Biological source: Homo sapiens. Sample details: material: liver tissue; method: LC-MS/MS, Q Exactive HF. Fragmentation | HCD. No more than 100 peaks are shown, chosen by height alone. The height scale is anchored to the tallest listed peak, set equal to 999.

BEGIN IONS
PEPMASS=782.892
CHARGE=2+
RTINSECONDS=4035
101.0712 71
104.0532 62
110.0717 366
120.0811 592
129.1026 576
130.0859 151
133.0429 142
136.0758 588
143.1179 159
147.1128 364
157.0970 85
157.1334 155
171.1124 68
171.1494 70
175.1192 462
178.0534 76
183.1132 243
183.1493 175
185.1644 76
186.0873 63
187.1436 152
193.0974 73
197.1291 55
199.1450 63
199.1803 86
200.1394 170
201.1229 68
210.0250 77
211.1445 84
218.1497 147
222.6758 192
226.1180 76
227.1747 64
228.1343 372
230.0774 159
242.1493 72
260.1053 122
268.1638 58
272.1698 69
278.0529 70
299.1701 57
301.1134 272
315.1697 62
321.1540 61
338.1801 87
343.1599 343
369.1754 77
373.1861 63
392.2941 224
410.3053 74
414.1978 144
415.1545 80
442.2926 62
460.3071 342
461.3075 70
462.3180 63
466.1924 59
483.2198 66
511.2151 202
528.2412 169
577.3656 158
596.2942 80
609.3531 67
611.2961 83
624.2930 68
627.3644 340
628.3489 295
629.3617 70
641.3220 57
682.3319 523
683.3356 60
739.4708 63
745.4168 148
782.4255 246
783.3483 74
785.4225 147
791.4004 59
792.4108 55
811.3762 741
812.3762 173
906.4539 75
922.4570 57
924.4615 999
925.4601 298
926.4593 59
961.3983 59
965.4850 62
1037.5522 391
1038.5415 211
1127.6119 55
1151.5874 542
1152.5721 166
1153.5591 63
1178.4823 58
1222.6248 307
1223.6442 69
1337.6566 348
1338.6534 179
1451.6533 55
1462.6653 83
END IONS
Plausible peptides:
1. INDANLLEAC(+57.02)IYR, probability 99%
PTMs: carbamidomethylation on C10
Calculated mass: 1563.7715 Da
Bond coverage: 10 of 12
Species: Homo sapiens
Peak annotations: 133.0429 imm. C(cam) | 136.0758 imm. Y | 175.1192 y1+ | 186.0873 internal AN | 199.1803 internal LL-CO | 200.1394 a2+ | 227.1747 internal LL | 228.1343 b2+ | 230.0774 internal ND | 299.1701 internal ANL | 301.1134 internal NDA | 315.1697 a3+ | 321.1540 y2-NH3+ | 338.1801 y2+ | 343.1599 b3+ | 414.1978 b4+ | 415.1545 internal NDAN | 511.2151 b5-NH3+ | 528.2412 b5+ | 611.2961 y4+ | 624.2930 b6-NH3+ | 641.3220 b6+ | 682.3319 y5+ | 683.3356 y5+ iso1 | 811.3762 y6+ | 812.3762 y6+ iso1 | 906.4539 y7-H2O+ | 924.4615 y7+ | 925.4601 y7+ iso1 | 926.4593 y7+ iso2 | 1037.5522 y8+ | 1151.5874 y9+ | 1222.6248 y10+ | 1337.6566 y11+ | 1338.6534 y11+ iso1